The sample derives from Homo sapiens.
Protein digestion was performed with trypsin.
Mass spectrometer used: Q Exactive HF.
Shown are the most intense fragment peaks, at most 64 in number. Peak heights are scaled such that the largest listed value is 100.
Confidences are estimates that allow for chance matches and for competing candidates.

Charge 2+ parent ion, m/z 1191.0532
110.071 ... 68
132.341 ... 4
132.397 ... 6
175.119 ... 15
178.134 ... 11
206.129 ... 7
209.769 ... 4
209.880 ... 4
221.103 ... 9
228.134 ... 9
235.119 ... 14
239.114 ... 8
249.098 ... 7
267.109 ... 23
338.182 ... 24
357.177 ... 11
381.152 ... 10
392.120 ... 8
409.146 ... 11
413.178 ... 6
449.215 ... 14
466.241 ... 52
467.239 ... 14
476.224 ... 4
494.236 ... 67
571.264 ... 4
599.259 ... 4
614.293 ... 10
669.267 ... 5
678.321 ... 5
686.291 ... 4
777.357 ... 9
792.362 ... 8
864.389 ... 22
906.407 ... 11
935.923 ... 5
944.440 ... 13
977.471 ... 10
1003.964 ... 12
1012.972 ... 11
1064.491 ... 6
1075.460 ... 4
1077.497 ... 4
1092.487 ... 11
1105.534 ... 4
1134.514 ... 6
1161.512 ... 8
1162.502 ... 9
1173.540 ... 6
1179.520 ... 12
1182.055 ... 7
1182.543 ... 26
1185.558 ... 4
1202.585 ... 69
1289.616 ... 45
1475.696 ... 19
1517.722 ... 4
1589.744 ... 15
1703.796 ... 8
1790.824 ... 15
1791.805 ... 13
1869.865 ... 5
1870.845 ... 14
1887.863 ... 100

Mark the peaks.
175.119 [y1 +R], 338.182 [y2 +Y], 614.293 [y4 +FE], 777.357 [y5 +Y], 864.389 [y6 +S], 977.471 [y7 +L], 1105.534 [y8 +Q], 1202.585 [y9 +P], 1289.616 [y10 +S], 1475.696 [y11 +W], 1589.744 [y12 +N], 1703.796 [y13 +N], 1790.824 [y14 +S], 1887.863 [y15 +P], 944.440 [y15++], 1012.972 [y16++ +H], 1077.497 [y17++ +E], 1134.514 [y18++ +N], 228.134 [b2 +LN], 357.177 [b3 +E], 494.236 [b4 +H], 678.321 [b6 +PS], 792.362 [b7 +N], 906.407 [b8 +N], 1092.487 [b9 +W], 1179.520 [b10 +S], 1517.722 [b13 +PQL], 449.215 [y3-H2O], 1185.558 [y9-NH3], 1869.865 [y15-H2O], 1870.845 [y15-NH3], 935.923 [y15-NH3++], 1003.964 [y16-H2O++], 476.224 [b4-H2O], 1075.460 [b9-NH3], 1161.512 [b10-H2O], 1162.502 [b10-NH3], 466.241 [a4], 1064.491 [a9], 1182.055 [p-H2O++], 1182.543 [p-NH3++], 235.119 [internal HP], 239.114 [internal EH-CO], 249.098 [internal EH-H2O], 267.109 [internal EH], 381.152 [internal NEH], 413.178 [internal PSNN], 599.259 [internal PSNNW], 686.291 [internal PSNNWS], 110.071 [immonium H]

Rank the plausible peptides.
LNEHPSNNWSPQLSYFEYR
Estimated probability: 0.99
Lower-ranked matches: -